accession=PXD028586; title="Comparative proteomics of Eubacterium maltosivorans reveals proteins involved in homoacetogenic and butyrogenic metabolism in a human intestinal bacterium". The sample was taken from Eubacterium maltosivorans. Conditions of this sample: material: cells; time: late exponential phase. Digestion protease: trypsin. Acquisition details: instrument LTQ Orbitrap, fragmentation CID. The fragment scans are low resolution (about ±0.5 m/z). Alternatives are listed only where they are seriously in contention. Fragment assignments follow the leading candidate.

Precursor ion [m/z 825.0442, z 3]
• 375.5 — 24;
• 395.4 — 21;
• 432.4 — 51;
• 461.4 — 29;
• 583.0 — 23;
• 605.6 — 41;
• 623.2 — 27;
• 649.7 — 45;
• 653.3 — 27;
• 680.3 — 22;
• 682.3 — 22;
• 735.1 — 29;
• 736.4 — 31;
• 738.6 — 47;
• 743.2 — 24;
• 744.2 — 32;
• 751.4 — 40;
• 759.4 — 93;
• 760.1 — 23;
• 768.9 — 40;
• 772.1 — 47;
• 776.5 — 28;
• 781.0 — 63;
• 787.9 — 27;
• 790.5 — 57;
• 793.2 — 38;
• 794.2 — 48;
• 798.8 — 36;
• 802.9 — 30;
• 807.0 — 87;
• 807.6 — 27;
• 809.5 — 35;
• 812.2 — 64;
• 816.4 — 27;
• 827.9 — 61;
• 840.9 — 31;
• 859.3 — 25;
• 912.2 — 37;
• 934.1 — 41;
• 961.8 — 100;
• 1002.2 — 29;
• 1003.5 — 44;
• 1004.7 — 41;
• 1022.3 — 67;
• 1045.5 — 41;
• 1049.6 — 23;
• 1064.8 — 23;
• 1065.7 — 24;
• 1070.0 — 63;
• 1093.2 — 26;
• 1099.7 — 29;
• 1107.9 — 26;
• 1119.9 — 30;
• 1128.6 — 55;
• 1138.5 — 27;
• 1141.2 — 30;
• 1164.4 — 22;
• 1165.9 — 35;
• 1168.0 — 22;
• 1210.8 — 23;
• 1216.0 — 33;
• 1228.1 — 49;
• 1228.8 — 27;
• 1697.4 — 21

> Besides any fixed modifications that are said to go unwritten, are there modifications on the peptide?
None to report.

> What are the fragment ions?
mz,ion
736.4,y7
793.2,y8 +G
1141.2,y11 +GQY
743.2,y15²⁺
623.2,b12²⁺
759.4,b15²⁺ +SGQ
840.9,b16²⁺ +Y
1064.8,b20²⁺
1093.2,b21²⁺ +G
1128.6,b22²⁺ +A
776.5,b23³⁺ or y23-H2O³⁺

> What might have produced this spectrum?
1. KGMDPKEAMDAASGQYGQFDGAAK, probability 0.99

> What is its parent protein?
NIF system FeS cluster assembly NifU N-terminal domain-containing protein (CPZ25_016670, A0A4P9CB76), residues 200 to 223.

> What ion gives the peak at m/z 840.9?
m/z: 840.9 | Ion: b16²⁺ | Description: the first 16 residues (KGMDPKEAMDAASGQY), charge 2+

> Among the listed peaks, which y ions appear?
y7, y8, y11 and y15.

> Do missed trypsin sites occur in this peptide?
2 missed: after K1 and K6.